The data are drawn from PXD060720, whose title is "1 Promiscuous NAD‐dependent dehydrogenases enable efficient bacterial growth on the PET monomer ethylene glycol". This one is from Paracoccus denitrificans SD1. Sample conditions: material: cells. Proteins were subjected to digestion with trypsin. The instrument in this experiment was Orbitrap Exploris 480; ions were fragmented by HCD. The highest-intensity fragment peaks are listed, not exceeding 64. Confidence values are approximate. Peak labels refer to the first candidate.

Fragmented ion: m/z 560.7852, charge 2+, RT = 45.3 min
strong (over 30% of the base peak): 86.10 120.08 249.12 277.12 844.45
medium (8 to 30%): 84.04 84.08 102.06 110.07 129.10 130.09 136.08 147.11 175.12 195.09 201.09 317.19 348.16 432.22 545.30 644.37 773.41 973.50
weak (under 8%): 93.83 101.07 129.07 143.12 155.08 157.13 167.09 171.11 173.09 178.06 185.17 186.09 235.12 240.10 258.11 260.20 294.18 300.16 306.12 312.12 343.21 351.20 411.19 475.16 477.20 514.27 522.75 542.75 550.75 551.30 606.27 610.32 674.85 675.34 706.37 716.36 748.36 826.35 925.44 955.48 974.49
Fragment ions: 175.12 [y1 +R], 317.19 [y3 +AA], 432.22 [y4 +D], 545.30 [y5 +L], 644.37 [y6 +V], 773.41 [y7 +E], 844.45 [y8 +A], 973.50 [y9 +E], 277.12 [b2 +FE], 348.16 [b3 +A], 477.20 [b4 +E], 955.48 [y9-H2O], 249.12 [a2], 173.09 [int EA-CO], 201.09 [int EA], 258.11 [int DAA], 300.16 [int AEV], 84.04 [immonium E-H2O], 86.10 [immonium L/I], 102.06 [immonium E], 120.08 [immonium F]
Rank 1: FEAEVLDAAR (confident)
Mods: none | Chemical formula: C49H77N13O17 | Mass error: -0.2 ppm | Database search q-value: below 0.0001 | Protein match: ABC transporter related protein (Pden_0832, A1B0A0) | Species: Paracoccus denitrificans | Neutral mass: 1119.556 Da